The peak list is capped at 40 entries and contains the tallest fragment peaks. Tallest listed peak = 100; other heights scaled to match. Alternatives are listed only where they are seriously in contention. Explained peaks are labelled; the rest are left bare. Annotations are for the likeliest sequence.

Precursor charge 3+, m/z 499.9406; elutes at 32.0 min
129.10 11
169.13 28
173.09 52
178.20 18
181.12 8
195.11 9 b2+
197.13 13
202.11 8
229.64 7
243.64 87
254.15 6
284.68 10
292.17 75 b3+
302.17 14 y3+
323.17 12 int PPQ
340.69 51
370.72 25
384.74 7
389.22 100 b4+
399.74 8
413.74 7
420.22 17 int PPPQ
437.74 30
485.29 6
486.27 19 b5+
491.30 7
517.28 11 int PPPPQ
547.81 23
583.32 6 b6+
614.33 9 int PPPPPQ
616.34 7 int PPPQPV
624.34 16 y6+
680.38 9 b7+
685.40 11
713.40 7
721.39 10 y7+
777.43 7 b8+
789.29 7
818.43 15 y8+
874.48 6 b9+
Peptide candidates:
1. PPPPPPPPPPPQPVS | 99%
Formula: C73H108N16O18; Share of listed intensity explained: 44%; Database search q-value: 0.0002; Organism: Physcomitrium patens; Observed mass: 1496.800 Da; Order taken from the database: P10-Q12, P13-S15

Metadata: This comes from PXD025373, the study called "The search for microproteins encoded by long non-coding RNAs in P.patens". The sample under study is from Physcomitrium patens. Endogenous peptide extraction as described previously; LC-MS/MS on a Q Exactive HF. Conditions of this sample: material: gametophore; extract: endogenous peptides. Which protease was used? None; the peptides were measured undigested. MS/MS on Q Exactive HF, fragmentation by HCD.